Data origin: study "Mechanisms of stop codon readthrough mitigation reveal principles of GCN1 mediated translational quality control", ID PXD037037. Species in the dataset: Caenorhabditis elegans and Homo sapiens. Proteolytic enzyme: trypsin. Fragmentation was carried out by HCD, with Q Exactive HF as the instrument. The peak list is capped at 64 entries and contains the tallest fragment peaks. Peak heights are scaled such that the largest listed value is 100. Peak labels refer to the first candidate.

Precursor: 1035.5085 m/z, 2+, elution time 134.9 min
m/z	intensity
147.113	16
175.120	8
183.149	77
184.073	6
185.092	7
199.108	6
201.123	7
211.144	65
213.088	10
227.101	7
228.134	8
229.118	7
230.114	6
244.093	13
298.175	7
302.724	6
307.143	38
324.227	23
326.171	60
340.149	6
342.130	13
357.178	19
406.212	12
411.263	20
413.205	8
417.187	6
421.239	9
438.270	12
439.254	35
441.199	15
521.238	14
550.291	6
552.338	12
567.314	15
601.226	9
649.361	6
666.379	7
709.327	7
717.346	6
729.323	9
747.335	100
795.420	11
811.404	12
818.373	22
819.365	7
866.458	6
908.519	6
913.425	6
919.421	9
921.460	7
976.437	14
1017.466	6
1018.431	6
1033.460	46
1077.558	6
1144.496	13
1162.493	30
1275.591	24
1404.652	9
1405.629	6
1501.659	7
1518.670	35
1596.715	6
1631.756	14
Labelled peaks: y1 = 147.113, internal PI-CO = 183.149, internal DP-CO = 185.092, internal PE-CO = 199.108, a2 = 201.123, internal PI = 211.144, internal DP = 213.088, internal PE = 227.101, internal IN = 228.134, b2 = 229.118, internal GTA = 230.114, internal NE = 244.093, a3 = 298.175, y2 = 307.143, internal PII = 324.227, b3 = 326.171, internal PED = 342.130, internal INE = 357.178, y3 = 406.212, a4 = 411.263, b4-H2O = 421.239, internal PIIN = 438.270, b4 = 439.254, internal PEDV = 441.199, y4 = 521.238, b5 = 552.338, internal PIINE = 567.314, internal PEDVC[+57.0215] = 601.226, b6-NH3 = 649.361, b6 = 666.379, y6-H2O = 729.323, y6 = 747.335, b7 = 795.420, y7 = 818.373, b8 = 908.519, y8 = 919.421, y17^2+ = 921.460, y9 = 976.437, y10 = 1033.460, y11-H2O = 1144.496, y11 = 1162.493, y12 = 1275.591, y14-NH3 = 1501.659, y14 = 1518.670, y15 = 1631.756
Candidate sequences:
1. LDPIINELEGGTAPEDVC[+57.0215]K [firm]
Modified residues: carbamidomethylation on C18
Monoisotopic mass: 2068.9987 Da
Precursor mass error: +1.8 ppm
Matched intensity: 88%
Bond coverage: 16 of 18
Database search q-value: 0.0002
Taxon: Caenorhabditis elegans